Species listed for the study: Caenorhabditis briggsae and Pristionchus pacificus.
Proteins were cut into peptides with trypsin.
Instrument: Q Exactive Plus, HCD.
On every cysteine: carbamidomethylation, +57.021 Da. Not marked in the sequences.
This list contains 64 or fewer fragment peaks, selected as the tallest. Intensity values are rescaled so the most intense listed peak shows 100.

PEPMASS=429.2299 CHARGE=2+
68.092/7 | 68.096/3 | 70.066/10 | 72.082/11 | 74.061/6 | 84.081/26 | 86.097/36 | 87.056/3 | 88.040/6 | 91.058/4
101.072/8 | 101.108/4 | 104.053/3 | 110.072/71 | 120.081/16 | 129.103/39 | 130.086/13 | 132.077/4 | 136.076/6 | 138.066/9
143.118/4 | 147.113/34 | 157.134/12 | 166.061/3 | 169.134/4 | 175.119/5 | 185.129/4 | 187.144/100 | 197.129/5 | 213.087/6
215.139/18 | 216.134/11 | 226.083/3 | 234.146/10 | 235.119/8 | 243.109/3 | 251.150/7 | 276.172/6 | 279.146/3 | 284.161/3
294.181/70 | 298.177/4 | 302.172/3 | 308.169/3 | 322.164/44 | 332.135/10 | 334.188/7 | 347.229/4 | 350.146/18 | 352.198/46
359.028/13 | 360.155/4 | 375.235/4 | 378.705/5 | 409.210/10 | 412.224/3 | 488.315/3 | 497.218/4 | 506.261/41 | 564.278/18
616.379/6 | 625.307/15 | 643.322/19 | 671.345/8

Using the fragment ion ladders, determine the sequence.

A precursor at m/z 429.2299 with charge 2+ means a neutral mass of 856.445 Da.

The y ions, taken from the C-terminus, build up from water plus a proton (19.018):
y1 147.113: +128.095 = K
y2 294.181: +147.068 = F
y3 409.210: +115.029 = D
y4 506.261: +97.051 = P
y5 643.322: +137.061 = H
From the end of the y ladder to the whole peptide (MH+): 214.13 = a gap consistent with L/I + T

b series, N-terminal end first, starting from the mass of a proton (1.007):
b2 215.139: +214.132 = a gap consistent with L/I + T
b3 352.198: +137.059 = H
b5 564.278: +212.080 = a gap consistent with D + P
From the final b ion to the whole peptide (MH+ minus water): 275.16 = a gap consistent with F + K

That gives <gap 214.132>HPDFK; these steps do not settle the rest.

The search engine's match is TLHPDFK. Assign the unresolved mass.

214.132: TL, 214.132 by calculation
The whole peptide comes to 856.444 Da, against 856.445 measured.

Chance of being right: 99%
Ions assigned: 147.11 (y1); 294.18 (y2); 409.21 (y3); 506.26 (y4); 643.32 (y5); 322.16 (y5(2+)); 378.71 (y6(2+)); 215.14 (b2); 352.20 (b3); 564.28 (b5); 129.10 (y1-H2O); 130.09 (y1-NH3); 276.17 (y2-H2O); 625.31 (y5-H2O); 197.13 (b2-H2O); 334.19 (b3-H2O); 74.06 (a1); 187.14 (a2); 213.09 (int PD); 235.12 (int HP); 251.15 (int LH); 350.15 (int HPD); 360.16 (int PDF); 497.22 (int HPDF); 70.07 (immonium P); 84.08 (immonium K-NH3); 86.10 (immonium L/I); 88.04 (immonium D); 101.11 (immonium K); 110.07 (immonium H); 120.08 (immonium F)